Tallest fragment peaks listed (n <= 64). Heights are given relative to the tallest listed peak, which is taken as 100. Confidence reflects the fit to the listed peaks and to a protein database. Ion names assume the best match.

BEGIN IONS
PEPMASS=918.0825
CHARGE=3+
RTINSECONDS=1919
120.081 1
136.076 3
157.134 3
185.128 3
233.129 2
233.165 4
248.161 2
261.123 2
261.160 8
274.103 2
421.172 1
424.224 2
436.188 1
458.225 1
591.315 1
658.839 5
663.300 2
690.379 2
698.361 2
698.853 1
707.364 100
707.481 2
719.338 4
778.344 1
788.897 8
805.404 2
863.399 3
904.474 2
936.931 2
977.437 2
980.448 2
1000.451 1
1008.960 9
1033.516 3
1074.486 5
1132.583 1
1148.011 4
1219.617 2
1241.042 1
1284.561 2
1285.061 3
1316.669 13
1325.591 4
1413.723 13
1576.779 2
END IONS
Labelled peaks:
  248.161 y2 +TK
  719.338 y7
  977.437 y10 +GSN
  1325.591 y13 +PNH
  663.300 y13(2+)
  778.344 y15(2+) +TE
  863.399 y17(2+) +GL
  936.931 y18(2+) +F
  980.448 y19(2+) +S
  1008.960 y20(2+) +G
  1074.486 y21(2+) +M
  1148.011 y22(2+) +F
  1241.042 y24(2+) +GE
  1284.561 y25(2+) +S
  185.128 b2 +LA
  458.225 b5 +SGE
  1000.451 y20-17(2+)
  157.134 a2
  274.103 internal-SGE
  421.172 internal-SGEF
  120.081 immonium F
  1285.061 y25(2+) M+1
Top hit: LASGEFMGSFGLTEPNHGSNPGGMETK
Posterior probability: 0.99
Modifications: none | Precursor error: -0.4 ppm | Matched intensity: 24% | Protein: Glutaryl-CoA dehydrogenase (Celly_1694, F0RAW2) | Taxon: Cellulophaga lytica | Precursor neutral mass: 2751.226 Da | Order not fixed by the main ion series: L1-A2, G4-E5, G11-L12, T13-E14, P15-H17, G18-N20, P21-E25, T26-K27
Probably co-isolated: IFYPPSVEVDVATNGTK, charge 2, m/z 918.97; its peaks: b2 261.160, b3 424.224, y7 690.379, y8 805.404, y9 904.474, y10 1033.516, y11 1132.583, y12 1219.617, y13 1316.669, y14 1413.723, y15 1576.779

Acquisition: Species in the dataset: Cellulophaga lytica and Pseudosulfitobacter pseudonitzschiae. The study examines how coculture on agar affects the proteomes of the marine bacteria Pseudosulfitobacter pseudonitzschiae SW and Cellulophaga lytica PlyA2, which interact through microbial hitchhiking. Monocultures of each strain and cocultures were grown on rich marine agar, with four biological replicate plates per condition, and analysed by label-free shotgun proteomics. Sample details: material: cells from agar colonies; medium: RMAR agar (1.2% agar). The protease used was trypsin. Acquired on Orbitrap Exploris 480 with HCD.